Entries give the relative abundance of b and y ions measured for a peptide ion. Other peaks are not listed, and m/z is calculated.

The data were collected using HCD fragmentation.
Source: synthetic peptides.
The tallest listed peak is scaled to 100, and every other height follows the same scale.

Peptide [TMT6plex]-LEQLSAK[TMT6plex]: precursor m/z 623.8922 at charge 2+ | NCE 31
343.254 75 b1
376.276 50 y1
447.313 25 y2
472.297 75 b2
534.345 100 y3
600.355 75 b3
647.429 75 y4
713.440 50 b4
775.488 50 y5
800.472 25 b5
871.509 25 b6
904.530 100 y6

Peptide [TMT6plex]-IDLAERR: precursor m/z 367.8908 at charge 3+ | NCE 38
166.114 26 y2++
175.119 57 y1
230.635 2 y3++
266.154 6 y4++
322.696 58 y5++
331.220 5 y2
343.254 24 b1
380.209 8 y6++
458.281 100 b2
464.277 2 b6++
531.300 5 y4
571.365 14 b3
642.402 5 b4
644.384 1 y5
759.411 3 y6
771.445 2 b5

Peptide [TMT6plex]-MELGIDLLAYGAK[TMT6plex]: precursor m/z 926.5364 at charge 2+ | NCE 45
361.211 59 b1
376.276 50 y1
447.313 12 y2
490.253 100 b2
504.334 28 y3
603.337 28 b3
660.359 45 b4
667.398 14 y4
738.435 11 y5
746.435 8 y12++
773.443 8 b5
888.470 70 b6
1001.554 10 b7
1114.638 5 b8

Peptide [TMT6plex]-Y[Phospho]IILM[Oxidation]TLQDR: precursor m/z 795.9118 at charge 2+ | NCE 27
175.119 100 y1
290.146 10 y2
418.204 12 y3
473.200 21 b1
531.289 15 y4
586.284 19 b2
632.336 12 y5
699.368 31 b3
779.372 10 y6
812.452 31 b4
892.456 11 y7
959.487 11 b5
1005.540 5 y8
1416.705 16 b9

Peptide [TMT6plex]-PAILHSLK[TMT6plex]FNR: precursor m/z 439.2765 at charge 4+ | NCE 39
175.119 18 y1
289.162 2 y2
327.223 1 b1
377.559 15 y7+++
381.247 4 b5++
397.248 11 y4++
398.260 100 b2
424.763 3 b6++
436.230 4 y3
440.292 2 b8+++
453.790 20 y5++
497.306 95 y6++
511.344 82 b3
527.329 3 b10+++
565.835 44 y7++
622.377 10 y8++
624.428 29 b4
714.438 2 y10++
733.468 1 b9++
793.488 2 y4
993.604 2 y6

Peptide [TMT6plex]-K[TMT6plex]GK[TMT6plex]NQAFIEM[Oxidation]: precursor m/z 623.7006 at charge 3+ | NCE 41
166.053 52 y1
294.218 5 b1++
295.096 8 y2
408.180 2 y3
501.357 6 b3++
558.379 16 b4++
587.428 8 b1
622.408 59 b5++
657.927 100 b6++
731.461 66 b7++
788.003 6 b8++
852.524 5 b9++

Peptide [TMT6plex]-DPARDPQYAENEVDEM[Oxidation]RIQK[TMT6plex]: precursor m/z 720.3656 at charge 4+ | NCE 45
335.198 10 b4++
345.197 100 b1
376.276 35 y1
387.263 5 y4++
392.711 29 b5++
442.250 9 b2
460.781 1 y5++
504.334 27 y2
505.267 11 b7++
513.287 14 b3
586.799 10 b8++
617.418 14 y3
622.317 8 b9++
669.388 2 b4
686.838 13 b10++
743.860 11 b11++
784.415 5 b5
808.381 9 b12++
857.915 2 b13++
881.468 1 b6
915.429 4 b14++

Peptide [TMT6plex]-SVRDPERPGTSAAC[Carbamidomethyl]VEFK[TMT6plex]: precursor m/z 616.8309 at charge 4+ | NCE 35
262.176 5 y2++
286.690 9 b3++
317.202 3 b1
344.203 78 b4++
376.276 92 y1
416.271 2 b2
456.247 3 y5++
457.251 6 b6++
471.255 6 b11+++
494.934 8 b12+++
518.613 19 b13+++
523.344 98 y2
535.301 4 b7++
571.956 58 b14+++
604.979 8 b15+++
647.993 20 b16+++
652.387 100 y3
687.399 28 b4
698.361 7 y11++
706.378 6 b11++
741.897 15 b12++
751.455 33 y4
777.415 27 b13++
857.431 11 b14++
889.459 31 y14++
906.965 7 b15++
911.486 10 y5
971.486 18 b16++
1053.560 3 y7
1074.557 7 y17++

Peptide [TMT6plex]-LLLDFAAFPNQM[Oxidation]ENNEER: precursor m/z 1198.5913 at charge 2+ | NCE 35
175.119 16 y1
304.162 11 y2
343.254 55 b1
433.204 3 y3
456.338 55 b2
547.247 4 y4
569.422 29 b3
661.290 15 y5
684.449 100 b4
790.333 6 y6
831.518 33 b5
902.555 49 b6
937.368 1 y7
973.592 62 b7
1120.660 44 b8
1179.469 2 y9
1276.522 14 y10
1331.756 2 b10
1423.591 6 y11
1459.815 2 b11
1494.628 6 y12
1565.665 4 y13
1712.733 7 y14
1827.760 3 y15
1940.844 2 y16

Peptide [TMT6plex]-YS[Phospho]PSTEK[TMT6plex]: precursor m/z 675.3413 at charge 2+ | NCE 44
376.276 100 y1
393.234 78 b1
505.318 32 y2
606.366 30 y3
693.398 23 y4
790.451 86 y5

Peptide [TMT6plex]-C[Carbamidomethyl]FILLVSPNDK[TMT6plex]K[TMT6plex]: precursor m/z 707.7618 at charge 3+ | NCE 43
367.270 54 y2++
376.276 48 y1
390.201 60 b1
424.784 5 y3++
530.332 39 y5++
537.269 79 b2
573.848 29 y6++
623.382 15 y7++
650.353 97 b3
679.924 9 y8++
733.534 30 y2
736.466 7 y9++
763.437 100 b4
848.561 12 y3
876.521 44 b5
962.604 4 y4
975.590 18 b6
1059.656 25 y5
1062.622 7 b7
1146.688 18 y6
1245.757 7 y7
1471.925 4 y9

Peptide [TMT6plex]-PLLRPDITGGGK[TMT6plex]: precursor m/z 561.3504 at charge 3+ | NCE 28
245.663 1 y3++
324.698 2 y5++
355.250 13 b4++
376.276 10 y1
433.297 4 y2
440.307 8 b2
461.290 100 b6++
487.279 3 y8++
490.319 8 y3
517.832 6 b7++
547.340 33 y4
553.391 5 b3
565.330 2 y9++
568.355 3 b8++
596.866 1 b9++
621.872 4 y10++
625.377 2 b10++
648.388 28 y5
678.414 4 y11++
761.472 43 y6
921.572 10 b6
973.552 11 y8
1034.656 2 b7